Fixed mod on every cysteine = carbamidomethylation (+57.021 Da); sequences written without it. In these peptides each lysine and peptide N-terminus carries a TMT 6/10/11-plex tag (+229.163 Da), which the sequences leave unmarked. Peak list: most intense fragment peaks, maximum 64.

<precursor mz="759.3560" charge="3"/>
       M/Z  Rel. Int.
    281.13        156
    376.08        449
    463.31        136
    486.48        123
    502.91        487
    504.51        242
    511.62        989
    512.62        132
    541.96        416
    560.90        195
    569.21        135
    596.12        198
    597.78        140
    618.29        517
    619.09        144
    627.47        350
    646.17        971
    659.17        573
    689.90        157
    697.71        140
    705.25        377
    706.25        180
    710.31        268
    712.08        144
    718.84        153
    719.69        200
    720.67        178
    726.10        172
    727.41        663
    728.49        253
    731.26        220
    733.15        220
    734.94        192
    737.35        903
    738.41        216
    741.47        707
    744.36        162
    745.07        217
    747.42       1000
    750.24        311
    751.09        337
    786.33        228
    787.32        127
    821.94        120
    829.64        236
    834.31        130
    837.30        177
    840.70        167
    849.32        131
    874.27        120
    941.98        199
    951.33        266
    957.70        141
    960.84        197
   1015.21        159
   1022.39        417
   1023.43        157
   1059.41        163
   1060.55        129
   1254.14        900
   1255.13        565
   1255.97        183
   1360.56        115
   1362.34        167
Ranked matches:
1. MGGGGTM[+15.9949]NMGDPYGSGGQK | low, 40%
2. M[+15.9949]GGGGTMNMGDPYGSGGQK | very low, 35%
3. MGGGGTMNM[+15.9949]GDPYGSGGQK | very low, 25%
Too few site-determining ions to place the modification firmly.
Protein match: Splicing factor, proline- and glutamine-rich (Sfpq, Q8VIJ6); Location: 604-622; Organism: Mus musculus
Explained peaks (top candidate):
m/z 281.13: y3++
m/z 376.08: y1+
m/z 463.31: y7++
m/z 511.62: y8++
m/z 541.96: b9++
m/z 569.21: y9++
m/z 597.78: y10++
m/z 618.29: y4+
m/z 619.09: y4+ M+1
m/z 627.47: b11++
m/z 705.25: y5+
m/z 706.25: y5+ M+1
m/z 786.33: b14++
m/z 829.64: b15++
m/z 837.30: b7+
m/z 849.32: b16-H2O++
m/z 941.98: b18-H2O++
m/z 951.33: b8+
m/z 1022.39: y8+
m/z 1023.43: y8+ M+1

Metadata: Organisms in this study: Homo sapiens and Mus musculus. Recorded for this sample: material: hippocampus; tmt channels: Ubqln2 knockout and wild type littermates mixed; method: TMT10-plex SPS-MS3, Orbitrap Fusion; fraction: 8. The digestion used trypsin. For these spectra the fragmentation method was CID. Low-resolution MS/MS; allow 0.5 m/z on fragment masses.